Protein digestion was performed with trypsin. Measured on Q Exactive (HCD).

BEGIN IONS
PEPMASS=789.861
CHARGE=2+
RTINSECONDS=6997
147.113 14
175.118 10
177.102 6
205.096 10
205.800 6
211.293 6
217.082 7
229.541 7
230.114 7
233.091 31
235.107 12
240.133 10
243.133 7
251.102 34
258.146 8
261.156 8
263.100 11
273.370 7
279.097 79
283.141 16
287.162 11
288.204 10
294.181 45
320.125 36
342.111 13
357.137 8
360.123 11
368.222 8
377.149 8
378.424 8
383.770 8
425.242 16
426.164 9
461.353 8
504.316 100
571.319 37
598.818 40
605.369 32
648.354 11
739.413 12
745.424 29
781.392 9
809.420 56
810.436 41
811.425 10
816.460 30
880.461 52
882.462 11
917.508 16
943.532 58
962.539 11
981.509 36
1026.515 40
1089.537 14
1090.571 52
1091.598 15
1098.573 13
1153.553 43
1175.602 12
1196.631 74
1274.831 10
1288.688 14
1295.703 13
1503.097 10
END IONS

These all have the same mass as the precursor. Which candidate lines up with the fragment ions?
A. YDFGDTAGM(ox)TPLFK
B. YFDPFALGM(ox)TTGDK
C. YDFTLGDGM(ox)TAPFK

Chosen: A (YDFGDTAGM(ox)TPLFK).

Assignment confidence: 99%
Assignments: y1 +K (147.113), y2 +F (294.181), y4 +PL (504.316), y5 +T (605.369), y7 +GM(ox) (809.420), y8 +A (880.461), y9 +T (981.509), y11 +GD (1153.553), b2 +YD (279.097), b3 +F (426.164), y7-CH4SO (745.424), y8-CH4SO (816.460), y9-CH4SO (917.508), a2 (251.102), int(TAG) (230.114), int(DFG) (320.125), int(TAGM(ox)) (377.149)